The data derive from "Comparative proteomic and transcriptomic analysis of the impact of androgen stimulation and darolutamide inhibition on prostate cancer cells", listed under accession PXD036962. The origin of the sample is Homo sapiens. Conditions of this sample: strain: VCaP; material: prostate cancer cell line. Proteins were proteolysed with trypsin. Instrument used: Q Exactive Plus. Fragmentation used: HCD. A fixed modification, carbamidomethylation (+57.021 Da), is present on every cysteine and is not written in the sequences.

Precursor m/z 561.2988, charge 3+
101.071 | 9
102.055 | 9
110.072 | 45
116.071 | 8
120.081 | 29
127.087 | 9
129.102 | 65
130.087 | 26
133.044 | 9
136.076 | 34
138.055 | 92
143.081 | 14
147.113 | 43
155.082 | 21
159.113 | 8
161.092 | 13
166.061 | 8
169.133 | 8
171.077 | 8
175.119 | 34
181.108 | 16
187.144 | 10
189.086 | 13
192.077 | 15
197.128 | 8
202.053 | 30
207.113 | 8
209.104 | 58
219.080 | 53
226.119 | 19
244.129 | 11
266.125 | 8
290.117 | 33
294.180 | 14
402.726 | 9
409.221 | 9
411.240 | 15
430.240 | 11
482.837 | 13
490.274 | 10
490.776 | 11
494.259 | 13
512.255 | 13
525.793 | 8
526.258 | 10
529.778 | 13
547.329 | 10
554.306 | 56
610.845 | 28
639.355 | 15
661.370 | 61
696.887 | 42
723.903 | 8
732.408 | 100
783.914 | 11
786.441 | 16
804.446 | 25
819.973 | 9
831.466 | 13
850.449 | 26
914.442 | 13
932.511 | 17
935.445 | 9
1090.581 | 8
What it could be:
1. AM(ox)AATLGAGTPPRPQAR: 0.99
Elemental formula: C70H120N24O22S; Calculated mass: 1680.8730 Da; Error: +0.9 ppm; Explained intensity: 40%; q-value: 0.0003; From protein: Epiplakin (EPPK1, P58107); Species: Homo sapiens
Peak assignments:
immonium Q 101.071
b2-CH4SO+ 155.082
y1+ 175.119
b2+ 219.080
b3-CH4SO+ 226.119
int AAT 244.129
b3+ 290.117
y7-NH3++ 402.726
y7++ 411.240
y9++ 490.274
y9++ iso1 490.776
y10++ 525.793
y11++ 554.306
y12++ 610.845
y13++ 661.370
y14++ 696.887
y15++ 732.408
y7-NH3+ 804.446
y11-NH3+ 1090.581